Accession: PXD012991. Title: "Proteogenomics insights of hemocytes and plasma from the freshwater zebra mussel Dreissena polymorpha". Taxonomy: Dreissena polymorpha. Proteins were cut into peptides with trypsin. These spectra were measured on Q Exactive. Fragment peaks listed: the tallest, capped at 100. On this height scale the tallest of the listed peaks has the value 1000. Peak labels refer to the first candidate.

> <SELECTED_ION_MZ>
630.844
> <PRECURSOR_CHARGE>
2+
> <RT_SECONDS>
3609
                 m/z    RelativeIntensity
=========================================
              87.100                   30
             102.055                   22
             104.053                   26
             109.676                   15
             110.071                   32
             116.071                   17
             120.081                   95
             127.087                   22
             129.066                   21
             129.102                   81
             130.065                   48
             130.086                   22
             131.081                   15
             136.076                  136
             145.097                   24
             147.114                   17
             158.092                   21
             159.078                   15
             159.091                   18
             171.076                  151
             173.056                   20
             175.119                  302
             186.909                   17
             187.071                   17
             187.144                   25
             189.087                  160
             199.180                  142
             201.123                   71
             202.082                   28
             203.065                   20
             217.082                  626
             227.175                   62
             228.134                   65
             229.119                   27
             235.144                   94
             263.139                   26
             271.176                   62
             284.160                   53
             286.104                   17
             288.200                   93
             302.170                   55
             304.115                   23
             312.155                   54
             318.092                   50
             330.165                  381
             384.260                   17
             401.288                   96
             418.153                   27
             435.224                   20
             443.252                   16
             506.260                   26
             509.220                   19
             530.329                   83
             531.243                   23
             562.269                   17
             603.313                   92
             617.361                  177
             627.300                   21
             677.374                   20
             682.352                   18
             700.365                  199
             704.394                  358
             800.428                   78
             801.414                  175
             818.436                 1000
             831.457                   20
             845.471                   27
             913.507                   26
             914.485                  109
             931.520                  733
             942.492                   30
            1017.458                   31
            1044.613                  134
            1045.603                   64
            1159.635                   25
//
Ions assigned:
mz,ion
175.119,y1 +R
288.200,y2 +I
401.288,y3 +I
530.329,y4 +E
617.361,y5 +S
704.394,y6 +S
818.436,y7 +N
931.520,y8 +L
1044.613,y9 +I
1159.635,y10 +D
217.082,b2 +TD
330.165,b3 +I
443.252,b4 +L
158.092,y1-NH3
271.176,y2-NH3
384.260,y3-NH3
800.428,y7-H2O
801.414,y7-NH3
913.507,y8-H2O
312.155,b3-H2O
627.300,b6-NH3
189.087,a2
302.170,a3
199.180,IL-CO internal
201.123,DI-CO internal
202.082,NS internal
227.175,IL internal
228.134,LN internal
229.119,DI internal
286.104,SSE-H2O internal
304.115,SSE internal
418.153,NSSE internal
102.055,imm(E)
Ranking:
1. TDILNSSEIIR (very high, 99%)
Chemical formula: C53H93N15O20 | Calculated mass: 1259.6721 Da | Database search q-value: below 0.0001 | Protein match: Dynamin N-terminal domain-containing protein (DPMN_169964, A0A9D4DVC2) | Position in protein: 325-335 | Neutral mass: 1259.673 Da | Order not fixed by the main ion series: none